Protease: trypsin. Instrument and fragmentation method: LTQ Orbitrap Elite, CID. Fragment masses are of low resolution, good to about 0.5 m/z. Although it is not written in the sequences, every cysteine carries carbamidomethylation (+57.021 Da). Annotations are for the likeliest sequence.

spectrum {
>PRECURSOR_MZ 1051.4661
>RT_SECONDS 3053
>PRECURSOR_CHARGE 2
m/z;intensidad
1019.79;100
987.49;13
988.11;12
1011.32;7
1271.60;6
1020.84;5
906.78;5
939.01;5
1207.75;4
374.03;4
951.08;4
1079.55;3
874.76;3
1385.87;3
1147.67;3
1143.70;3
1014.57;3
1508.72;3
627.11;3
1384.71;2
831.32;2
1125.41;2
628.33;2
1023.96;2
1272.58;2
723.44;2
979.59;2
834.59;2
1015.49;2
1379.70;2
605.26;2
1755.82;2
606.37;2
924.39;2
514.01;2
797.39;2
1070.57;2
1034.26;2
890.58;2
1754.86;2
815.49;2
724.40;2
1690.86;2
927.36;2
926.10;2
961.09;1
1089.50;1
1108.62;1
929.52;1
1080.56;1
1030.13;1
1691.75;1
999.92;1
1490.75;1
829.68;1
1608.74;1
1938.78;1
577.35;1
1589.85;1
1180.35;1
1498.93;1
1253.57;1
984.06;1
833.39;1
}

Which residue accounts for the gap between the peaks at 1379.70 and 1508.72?
The gap is 129.02, which matches glutamate (E), residue mass 129.04.

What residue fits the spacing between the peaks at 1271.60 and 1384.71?
That is a gap of 113.11, so it matches leucine or isoleucine (L/I) (residue mass 113.08).

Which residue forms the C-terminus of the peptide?
K (lysine).

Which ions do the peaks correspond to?
723.44  y6
1014.57  y8
1143.70  y9
1271.60  y10
1384.71  y11
374.03  b3
831.32  b7
1379.70  b11
1508.72  b12
834.59  y7-NH3
1125.41  y9-H2O
1015.49  y8 13C
1272.58  y10 13C

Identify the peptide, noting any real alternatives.
[-17.0265]-QDM[+15.9949]ACLLKEYQEVM[+15.9949]NSK, probability 99%